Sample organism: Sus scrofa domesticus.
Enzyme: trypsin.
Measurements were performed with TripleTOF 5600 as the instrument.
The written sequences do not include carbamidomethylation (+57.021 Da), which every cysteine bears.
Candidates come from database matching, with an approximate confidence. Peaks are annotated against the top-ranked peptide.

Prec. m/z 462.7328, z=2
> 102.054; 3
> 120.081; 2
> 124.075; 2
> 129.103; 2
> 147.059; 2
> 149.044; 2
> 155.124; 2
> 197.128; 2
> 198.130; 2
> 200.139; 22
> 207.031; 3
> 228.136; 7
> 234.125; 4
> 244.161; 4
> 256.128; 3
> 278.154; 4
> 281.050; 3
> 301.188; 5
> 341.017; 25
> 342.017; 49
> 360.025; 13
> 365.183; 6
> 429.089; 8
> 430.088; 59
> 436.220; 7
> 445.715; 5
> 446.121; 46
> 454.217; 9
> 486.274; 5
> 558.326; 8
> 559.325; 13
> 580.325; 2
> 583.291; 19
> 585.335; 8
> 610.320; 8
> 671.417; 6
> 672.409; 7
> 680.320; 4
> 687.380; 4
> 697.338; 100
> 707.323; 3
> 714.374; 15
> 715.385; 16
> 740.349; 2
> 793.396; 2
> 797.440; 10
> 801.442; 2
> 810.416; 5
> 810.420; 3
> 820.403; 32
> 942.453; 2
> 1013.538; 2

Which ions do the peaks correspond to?
278.154 y2, 365.183 y3, 436.220 y4, 583.291 y5, 697.338 y6, 810.416 y7, 228.136 b2, 129.103 y1-H2O, 680.320 y6-NH3, 793.396 y7-NH3, 200.139 a2, 454.217 precursor-NH3++, 120.081 F immonium

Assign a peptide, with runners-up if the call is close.
NINFASMK
Confidence in the match: 99%
Runners-up: -

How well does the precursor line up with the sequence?
Calc. m/z 462.7340, error -2.6 ppm.